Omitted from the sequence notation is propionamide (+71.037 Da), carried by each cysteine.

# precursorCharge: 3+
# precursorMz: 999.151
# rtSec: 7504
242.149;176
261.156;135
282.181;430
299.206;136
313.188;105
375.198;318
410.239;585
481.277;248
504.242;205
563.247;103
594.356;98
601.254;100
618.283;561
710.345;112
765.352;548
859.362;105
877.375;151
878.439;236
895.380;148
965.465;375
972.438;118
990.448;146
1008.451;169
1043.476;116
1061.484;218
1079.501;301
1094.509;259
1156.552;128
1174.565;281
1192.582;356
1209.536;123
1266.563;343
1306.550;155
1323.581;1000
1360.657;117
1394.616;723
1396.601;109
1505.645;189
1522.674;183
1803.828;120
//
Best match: GTTTGYDQAIALPALQAGGDESLFNENNK, 0.99
Mods: none; Chemical formula: C128H199N35O48; Explained intensity: 91%; Protein match: Uncharacterized protein (PANT1444_LOCUS10839, A0A7S0EMT2); Residues: 240-268; Stretches of unproven order: G1-A9, P13-A14, N28-K29
Ions assigned:
242.15,int LQ
261.16,y2
282.18,int ALP
313.19,int QAI
375.20,y3
410.24,int PALQ
481.28,int PALQA
504.24,y4
563.25,b6-H2O
601.25,y5-NH3
618.28,y5
765.35,y6
877.38,b9-H2O
878.44,y7
895.38,b9
965.47,y8
990.45,b10-H2O
1008.45,b10
1061.48,b11-H2O
1079.50,b11
1094.51,y9
1174.57,b12-H2O
1192.58,b12
1209.54,y10
1266.56,y11
1306.55,y12-NH3
1323.58,y12
1360.66,b14
1394.62,y13
1505.65,y14-NH3
1522.67,y14
1803.83,y17

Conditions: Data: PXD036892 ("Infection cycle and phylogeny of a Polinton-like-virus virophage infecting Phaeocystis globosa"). Experimental condition: method: Q Exactive HF. enzyme=trypsin. Fragmented using HCD.